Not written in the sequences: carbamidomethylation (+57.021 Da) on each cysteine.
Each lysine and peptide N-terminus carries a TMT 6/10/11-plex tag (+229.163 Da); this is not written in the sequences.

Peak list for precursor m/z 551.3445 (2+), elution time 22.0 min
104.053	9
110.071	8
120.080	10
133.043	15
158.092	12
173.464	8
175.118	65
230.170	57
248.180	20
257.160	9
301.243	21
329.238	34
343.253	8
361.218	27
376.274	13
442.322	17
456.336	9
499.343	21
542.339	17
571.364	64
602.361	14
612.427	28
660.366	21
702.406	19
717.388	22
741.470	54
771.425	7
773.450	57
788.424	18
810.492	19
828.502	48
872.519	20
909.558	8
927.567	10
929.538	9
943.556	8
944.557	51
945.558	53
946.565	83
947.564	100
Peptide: VLGLESVR
Assignment confidence: 99%
Could also be: none in contention
Mods: only the fixed ones; Backbone bonds with an ion: 7 of 7; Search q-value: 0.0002
Annotation:
y1-NH3	158.09
y1	175.12
cleaved tag	230.17
y2-NH3	257.16
a1	301.24
b1	329.24
y3	361.22
b2	442.32
b3	499.34
parent-H2O^2+	542.34
b4	612.43
y6	660.37
b5	741.47
y7	773.45
b6-H2O	810.49
b6	828.50
b7-H2O	909.56
b7	927.57

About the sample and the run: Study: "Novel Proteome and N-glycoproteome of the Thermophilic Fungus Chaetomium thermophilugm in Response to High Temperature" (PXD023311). The sample originates from Thermochaetoides thermophila. The sample: strain: CGMCC 3.17990; material: mycelium; medium: CCM medium; time: 3 days growth; temperature: 30, 50 and 55 °C mixed in one TMT set; fraction: 14. Proteins were proteolysed with trypsin. Setup: Q Exactive Plus, HCD.